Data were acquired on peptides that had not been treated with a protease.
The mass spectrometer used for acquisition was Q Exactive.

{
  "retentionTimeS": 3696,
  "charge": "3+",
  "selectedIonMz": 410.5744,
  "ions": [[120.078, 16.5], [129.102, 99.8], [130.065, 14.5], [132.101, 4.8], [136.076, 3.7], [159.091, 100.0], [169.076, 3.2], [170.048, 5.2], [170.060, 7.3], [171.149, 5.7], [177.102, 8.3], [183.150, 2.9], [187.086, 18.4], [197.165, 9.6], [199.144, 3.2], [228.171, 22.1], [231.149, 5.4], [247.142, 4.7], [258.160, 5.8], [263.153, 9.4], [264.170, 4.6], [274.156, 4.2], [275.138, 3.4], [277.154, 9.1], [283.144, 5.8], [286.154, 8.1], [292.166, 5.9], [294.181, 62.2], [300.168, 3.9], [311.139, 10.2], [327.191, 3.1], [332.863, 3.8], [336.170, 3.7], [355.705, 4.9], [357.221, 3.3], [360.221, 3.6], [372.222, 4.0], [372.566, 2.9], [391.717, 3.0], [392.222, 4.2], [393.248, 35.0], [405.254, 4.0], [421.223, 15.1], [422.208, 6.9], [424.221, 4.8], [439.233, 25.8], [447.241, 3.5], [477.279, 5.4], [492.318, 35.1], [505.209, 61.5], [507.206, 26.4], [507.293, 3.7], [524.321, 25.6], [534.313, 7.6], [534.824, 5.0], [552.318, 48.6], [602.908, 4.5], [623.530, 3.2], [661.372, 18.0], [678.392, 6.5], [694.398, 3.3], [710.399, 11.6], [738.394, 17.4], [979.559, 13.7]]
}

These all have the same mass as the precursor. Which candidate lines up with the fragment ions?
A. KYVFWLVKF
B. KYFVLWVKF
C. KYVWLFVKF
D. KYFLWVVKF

D, sequence KYFLWVVKF. Count the b and y ions that match: 3 for A, 4 for B, 3 for C and 8 for D.

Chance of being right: 0.99
Marked peaks: y2+ at 294.18, y3+ at 393.25, y4+ at 492.32, y5+ at 678.39, b2+ at 292.17, b3+ at 439.23, b4+ at 552.32, b5+ at 738.39, y2-NH3+ at 277.15, y5-NH3+ at 661.37, b2-H2O+ at 274.16, b2-NH3+ at 275.14, b3-H2O+ at 421.22, b3-NH3+ at 422.21, b4-H2O+ at 534.31, a2+ at 264.17, a4+ at 524.32, a5+ at 710.40, internal VV-CO at 171.15, internal VV at 199.14, internal VK at 228.17, internal WV-CO at 258.16, internal YF-CO at 283.14, internal WV at 286.15, internal LW at 300.17, internal YF at 311.14, internal YFL at 424.22, internal FLW at 447.24, imm(F) at 120.08, imm(Y) at 136.08, imm(W) at 159.09